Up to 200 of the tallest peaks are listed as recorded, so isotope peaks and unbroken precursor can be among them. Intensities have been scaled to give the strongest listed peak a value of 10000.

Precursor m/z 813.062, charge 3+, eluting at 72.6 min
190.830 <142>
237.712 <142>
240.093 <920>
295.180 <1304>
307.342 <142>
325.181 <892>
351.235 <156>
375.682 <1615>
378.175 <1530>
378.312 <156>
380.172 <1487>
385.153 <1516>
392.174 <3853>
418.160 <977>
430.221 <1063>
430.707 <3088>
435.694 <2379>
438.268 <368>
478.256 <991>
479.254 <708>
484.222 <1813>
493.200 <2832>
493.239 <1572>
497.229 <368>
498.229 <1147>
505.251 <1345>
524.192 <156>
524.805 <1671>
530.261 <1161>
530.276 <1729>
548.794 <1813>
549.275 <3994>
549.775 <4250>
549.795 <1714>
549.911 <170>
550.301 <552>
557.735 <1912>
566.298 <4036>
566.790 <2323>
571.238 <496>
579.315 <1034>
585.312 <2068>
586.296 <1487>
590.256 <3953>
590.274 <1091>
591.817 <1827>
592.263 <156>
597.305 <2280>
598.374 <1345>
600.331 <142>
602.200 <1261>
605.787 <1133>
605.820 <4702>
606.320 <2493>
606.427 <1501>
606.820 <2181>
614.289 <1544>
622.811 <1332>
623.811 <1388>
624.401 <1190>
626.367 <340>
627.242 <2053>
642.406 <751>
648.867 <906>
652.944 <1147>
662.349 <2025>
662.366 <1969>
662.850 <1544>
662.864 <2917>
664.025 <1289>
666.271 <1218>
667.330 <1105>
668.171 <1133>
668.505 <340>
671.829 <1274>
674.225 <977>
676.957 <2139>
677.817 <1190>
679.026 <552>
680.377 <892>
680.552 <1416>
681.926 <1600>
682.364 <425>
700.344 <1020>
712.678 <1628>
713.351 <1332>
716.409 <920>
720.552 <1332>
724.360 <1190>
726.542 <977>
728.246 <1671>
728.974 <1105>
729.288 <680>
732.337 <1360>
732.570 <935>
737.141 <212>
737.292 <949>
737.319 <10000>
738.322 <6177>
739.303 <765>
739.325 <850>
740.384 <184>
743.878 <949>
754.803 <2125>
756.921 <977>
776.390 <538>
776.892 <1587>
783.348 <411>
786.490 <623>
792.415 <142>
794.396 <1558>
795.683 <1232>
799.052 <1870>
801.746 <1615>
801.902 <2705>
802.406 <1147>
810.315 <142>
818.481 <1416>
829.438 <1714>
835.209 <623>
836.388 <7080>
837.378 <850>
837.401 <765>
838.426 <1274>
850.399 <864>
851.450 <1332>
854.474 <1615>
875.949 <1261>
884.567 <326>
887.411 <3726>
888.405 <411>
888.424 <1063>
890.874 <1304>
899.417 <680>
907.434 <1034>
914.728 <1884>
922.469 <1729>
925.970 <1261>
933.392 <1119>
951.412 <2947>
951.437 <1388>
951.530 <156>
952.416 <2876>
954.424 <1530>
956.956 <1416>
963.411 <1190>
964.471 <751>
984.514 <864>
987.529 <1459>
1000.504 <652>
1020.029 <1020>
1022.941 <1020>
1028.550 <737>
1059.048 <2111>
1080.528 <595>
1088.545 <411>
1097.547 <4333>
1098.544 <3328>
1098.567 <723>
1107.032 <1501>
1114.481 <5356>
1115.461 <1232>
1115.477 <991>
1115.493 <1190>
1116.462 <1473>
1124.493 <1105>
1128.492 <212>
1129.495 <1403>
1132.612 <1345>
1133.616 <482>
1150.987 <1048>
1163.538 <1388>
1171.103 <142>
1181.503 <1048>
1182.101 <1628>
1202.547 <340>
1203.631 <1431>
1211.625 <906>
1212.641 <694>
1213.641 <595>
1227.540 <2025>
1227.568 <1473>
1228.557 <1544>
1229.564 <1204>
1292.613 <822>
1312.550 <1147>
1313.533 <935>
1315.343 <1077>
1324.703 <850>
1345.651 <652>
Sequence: NLMK[Carbamyl]HGYPLIIYDVFPDAC[Carbamidomethyl]K
ID confidence: 60%
Alternatives: [Carbamyl]-NLMKHGYPLIIYDVFPDAC[Carbamidomethyl]K [25%]; another sequence or form [15%]
Matched peaks for the leading candidate:
m/z 378.175: y3
m/z 435.694: b7-17^2
m/z 484.222: b8-17^2
m/z 493.200: y4
m/z 530.276: b4
m/z 549.275: b9^2
m/z 549.775: b9^2 iso1
m/z 557.735: y9^2
m/z 590.256: y5
m/z 597.305: b10-17^2
m/z 605.787: y10-17^2
m/z 605.820: b10^2
m/z 606.320: b10^2 iso1
m/z 606.820: b10^2 iso2
m/z 614.289: y10^2
m/z 662.366: b11^2
m/z 662.864: b11^2 iso1
m/z 667.330: b5
m/z 724.360: b6
m/z 737.319: y6
m/z 738.322: y6 iso1
m/z 739.325: y6 iso2
m/z 743.878: b12^2
m/z 792.415: b13-18^2
m/z 836.388: y7
m/z 887.411: b7
m/z 933.392: y8-18
m/z 951.412: y8
m/z 952.416: y8 iso1
m/z 964.471: b16-17^2
m/z 1080.528: b9-17
m/z 1097.547: b9
m/z 1098.544: b9 iso1
m/z 1114.481: y9
m/z 1115.477: y9 iso1
m/z 1115.493: y9 iso1
m/z 1227.568: y10

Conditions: The sample: organism: Macaca fascicularis; material: sperm. The digesting enzyme was trypsin. Measured on timsTOF Pro.